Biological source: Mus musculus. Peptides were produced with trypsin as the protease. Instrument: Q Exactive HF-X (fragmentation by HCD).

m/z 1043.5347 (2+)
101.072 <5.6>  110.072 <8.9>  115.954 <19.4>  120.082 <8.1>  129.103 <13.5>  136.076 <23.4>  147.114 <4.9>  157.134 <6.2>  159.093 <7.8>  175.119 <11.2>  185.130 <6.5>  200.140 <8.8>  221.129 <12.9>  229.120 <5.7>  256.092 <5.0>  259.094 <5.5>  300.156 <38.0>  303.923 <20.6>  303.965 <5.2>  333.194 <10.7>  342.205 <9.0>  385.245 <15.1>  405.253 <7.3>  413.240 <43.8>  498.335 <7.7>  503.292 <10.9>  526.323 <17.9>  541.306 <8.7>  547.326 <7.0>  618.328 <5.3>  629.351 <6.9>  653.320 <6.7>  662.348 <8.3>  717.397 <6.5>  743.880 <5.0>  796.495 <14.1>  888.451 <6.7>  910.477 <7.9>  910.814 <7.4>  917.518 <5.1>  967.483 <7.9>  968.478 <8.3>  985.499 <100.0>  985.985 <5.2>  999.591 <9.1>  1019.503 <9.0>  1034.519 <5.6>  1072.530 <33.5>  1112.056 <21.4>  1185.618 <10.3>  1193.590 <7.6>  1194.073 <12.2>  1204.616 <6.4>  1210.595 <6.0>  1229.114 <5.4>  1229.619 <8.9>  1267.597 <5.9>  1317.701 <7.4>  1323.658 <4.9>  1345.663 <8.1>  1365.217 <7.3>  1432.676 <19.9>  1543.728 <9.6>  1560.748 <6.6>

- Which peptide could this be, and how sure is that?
  AIDLLQSC(cam)LSPPEDTLWK
Reliability: 0.99

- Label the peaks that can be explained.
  {"Q immonium": 101.072, "y1-H2O+": 129.103, "y1+": 147.114, "a2+": 157.134, "W immonium": 159.093, "b2+": 185.130, "int(ID)": 229.120, "b3+": 300.156, "y2+": 333.194, "int(IDL)": 342.205, "a4+": 385.245, "b4+": 413.240, "b5+": 526.323, "y4+": 547.326, "int(PPEDTL)": 653.320, "y5+": 662.348, "y7+": 888.451, "y8-H2O+": 967.483, "y8-NH3+": 968.478, "y8+": 985.499, "parent-H2O++": 1034.519, "y9+": 1072.530, "y10+": 1185.618, "y11+": 1345.663, "y12+": 1432.676, "y13-NH3+": 1543.728, "y13+": 1560.748}

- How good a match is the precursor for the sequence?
  Compared with the calculated m/z (1043.5299), the error amounts to +4.6 ppm.

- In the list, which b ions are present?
  b2, b3, b4 and b5.

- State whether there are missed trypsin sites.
  It has none.

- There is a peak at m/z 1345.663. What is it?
  The identity of the m/z 1345.663 peak is y11+: the last 11 residues (CLSPPEDTLWK), charge 1+.